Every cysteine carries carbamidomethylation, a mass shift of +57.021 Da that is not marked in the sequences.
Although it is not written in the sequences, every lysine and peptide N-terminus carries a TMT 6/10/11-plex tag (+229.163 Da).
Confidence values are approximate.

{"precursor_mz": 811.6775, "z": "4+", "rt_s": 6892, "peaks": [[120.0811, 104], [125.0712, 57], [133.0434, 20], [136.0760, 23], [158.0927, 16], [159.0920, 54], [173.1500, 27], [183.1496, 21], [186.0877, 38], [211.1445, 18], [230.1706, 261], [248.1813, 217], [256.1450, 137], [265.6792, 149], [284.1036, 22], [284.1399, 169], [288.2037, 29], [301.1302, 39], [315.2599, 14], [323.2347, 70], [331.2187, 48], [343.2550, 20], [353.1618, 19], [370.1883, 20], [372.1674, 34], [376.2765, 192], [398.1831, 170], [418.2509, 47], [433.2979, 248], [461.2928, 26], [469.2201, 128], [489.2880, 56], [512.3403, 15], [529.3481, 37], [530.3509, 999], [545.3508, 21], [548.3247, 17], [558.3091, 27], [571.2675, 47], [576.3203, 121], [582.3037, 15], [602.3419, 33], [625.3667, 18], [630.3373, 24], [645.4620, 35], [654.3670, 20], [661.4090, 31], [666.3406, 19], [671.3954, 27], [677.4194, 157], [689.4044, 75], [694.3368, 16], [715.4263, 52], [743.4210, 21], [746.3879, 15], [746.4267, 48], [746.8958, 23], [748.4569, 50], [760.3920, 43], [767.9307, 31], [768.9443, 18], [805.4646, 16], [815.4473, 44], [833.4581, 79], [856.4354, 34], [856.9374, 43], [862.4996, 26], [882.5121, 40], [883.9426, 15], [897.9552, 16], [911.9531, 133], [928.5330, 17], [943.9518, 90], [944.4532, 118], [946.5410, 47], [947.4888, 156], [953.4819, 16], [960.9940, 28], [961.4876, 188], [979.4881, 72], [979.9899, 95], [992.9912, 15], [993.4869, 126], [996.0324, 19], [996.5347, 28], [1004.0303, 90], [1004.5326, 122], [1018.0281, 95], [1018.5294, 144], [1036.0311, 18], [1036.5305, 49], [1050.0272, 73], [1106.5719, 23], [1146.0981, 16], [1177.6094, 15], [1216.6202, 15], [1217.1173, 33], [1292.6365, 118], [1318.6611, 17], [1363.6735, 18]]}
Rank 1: TSASIGSLCADARM[+15.9949]YGVLPWNAFPGK (very high)
Mods: oxidation on M14 | Mass error: +5.8 ppm | Explained intensity: 64% | Bonds covered: 22 of 25 | Taxon: Mus musculus | Observed mass: 3242.681 Da | Residues the ladder does not order: M14-G16, P19-W20
Matched peaks: 376.2765 (y1); 433.2979 (y2); 530.3509 (y3); 265.6792 (y3 2+); 677.4194 (y4); 748.4569 (y5); 862.4996 (y6); 331.2187 (b1); 418.2509 (b2); 489.2880 (b3); 576.3203 (b4); 689.4044 (b5); 746.4267 (b6); 833.4581 (b7); 946.5410 (b8); 1106.5719 (b9); 1177.6094 (b10); 1292.6365 (b11); 1363.6735 (b12); 760.3920 (b13 2+); 943.9518 (b16 2+); 993.4869 (b17 2+); 1050.0272 (b18 2+); 512.3403 (y3-H2O); 558.3091 (b4-H2O); 671.3954 (b5-H2O); 815.4473 (b7-H2O); 928.5330 (b8-H2O); 461.2928 (a3); 548.3247 (a4); 661.4090 (a5); 805.4646 (a7); 158.0927 (int NA-CO); 183.1496 (int LP-CO); 186.0877 (int NA); 211.1445 (int LP); 256.1450 (int PW-CO); 284.1399 (int PW); 301.1302 (int WN); 372.1674 (int WNA); 398.1831 (int PWN); 469.2201 (int PWNA); 120.0811 (imm F); 133.0434 (imm C(cam)); 136.0760 (imm Y); 159.0920 (imm W); 230.1706 (intact tag); 944.4532 (b16 2+ iso1)

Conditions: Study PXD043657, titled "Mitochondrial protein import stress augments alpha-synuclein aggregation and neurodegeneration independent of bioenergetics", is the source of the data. The sample comes from Mus musculus. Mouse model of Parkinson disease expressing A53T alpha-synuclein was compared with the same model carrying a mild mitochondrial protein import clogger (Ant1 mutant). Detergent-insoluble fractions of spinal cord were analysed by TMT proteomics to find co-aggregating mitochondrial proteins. Proteins were cut into peptides with trypsin. Spectra were acquired on Orbitrap Fusion Lumos.